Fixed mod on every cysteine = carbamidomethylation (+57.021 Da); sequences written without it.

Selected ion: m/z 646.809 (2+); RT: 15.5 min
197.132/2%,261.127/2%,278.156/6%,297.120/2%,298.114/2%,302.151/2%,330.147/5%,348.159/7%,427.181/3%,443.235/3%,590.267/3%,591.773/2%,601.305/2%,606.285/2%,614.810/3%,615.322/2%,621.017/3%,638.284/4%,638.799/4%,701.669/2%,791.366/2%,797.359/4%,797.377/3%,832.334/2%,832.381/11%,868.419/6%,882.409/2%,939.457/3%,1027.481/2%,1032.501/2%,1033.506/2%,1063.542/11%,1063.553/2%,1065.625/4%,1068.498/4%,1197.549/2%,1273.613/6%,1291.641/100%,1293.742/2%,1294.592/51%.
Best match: IM[Oxidation]SLPEADSWK, 90%
Modifications: oxidation on M2
Backbone bonds with an ion: 5 of 10
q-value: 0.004
Source protein: Metal dependent phosphohydrolase (Amuc_0847, B2UQE5)
Species: Akkermansia muciniphila
Observed mass: 1291.603 Da
Fragment ions:
- 261.127: b2
- 330.147: b3-H2O
- 348.159: b3
- 443.235: b4-H2O
- 590.267: y10++
- 606.285: y5
- 614.810: precursor-CH4SO++
- 832.381: y7
- 1032.501: y9
- 1033.506: y9 M+1

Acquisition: Species of origin: Akkermansia muciniphila ATCC BAA-835. Sample conditions: strain: ATCC BAA-835; treatment: monoculture; medium: BHI base medium; material: cell pellet; time: 24 h. Peptides were produced with trypsin as the protease. The instrument was timsTOF Pro.